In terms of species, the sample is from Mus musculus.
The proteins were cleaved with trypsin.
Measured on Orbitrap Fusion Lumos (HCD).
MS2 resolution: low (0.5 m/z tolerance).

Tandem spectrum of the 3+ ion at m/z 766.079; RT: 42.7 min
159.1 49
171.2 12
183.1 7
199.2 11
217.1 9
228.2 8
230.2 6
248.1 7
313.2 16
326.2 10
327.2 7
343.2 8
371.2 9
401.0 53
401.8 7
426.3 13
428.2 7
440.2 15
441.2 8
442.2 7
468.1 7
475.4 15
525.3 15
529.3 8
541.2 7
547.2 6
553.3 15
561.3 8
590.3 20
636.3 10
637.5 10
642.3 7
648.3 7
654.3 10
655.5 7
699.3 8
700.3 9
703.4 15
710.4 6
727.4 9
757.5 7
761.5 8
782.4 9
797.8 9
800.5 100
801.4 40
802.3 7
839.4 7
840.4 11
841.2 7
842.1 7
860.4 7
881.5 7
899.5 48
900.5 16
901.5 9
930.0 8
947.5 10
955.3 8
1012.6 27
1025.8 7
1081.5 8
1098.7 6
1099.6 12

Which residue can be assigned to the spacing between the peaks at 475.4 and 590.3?
The gap is 114.9, which matches aspartate (D), residue mass 115.0.

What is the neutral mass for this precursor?
In daltons, 2295.215, from (m/z − 1.00728) × 3.

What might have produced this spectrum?
VVNLNGELGDSWIVPLDNLTK (0.99)

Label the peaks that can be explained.
248.1,y2
475.4,y4
590.3,y5
703.4,y6
800.5,y7
401.0,y7^2+
899.5,y8
1012.6,y9
1099.6,y20^2+
199.2,b2
313.2,b3
426.3,b4
839.4,b8
1098.7,b11
797.8,b15^2+
230.2,y2-H2O
782.4,y7-H2O
881.5,y8-H2O
171.2,a2
159.1,immonium W
801.4,y7 isotope
900.5,y8 isotope

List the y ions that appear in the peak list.
y2, y4, y5, y6, y7, y8, y9 and y20.

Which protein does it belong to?
Podocalyxin (Podxl, Q9R0M4), residues 472 to 492.

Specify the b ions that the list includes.
b2, b3, b4, b8, b11 and b15.

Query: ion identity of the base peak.
That peak, m/z 800.5, is y7: the last 7 residues (PLDNLTK), charge 1+.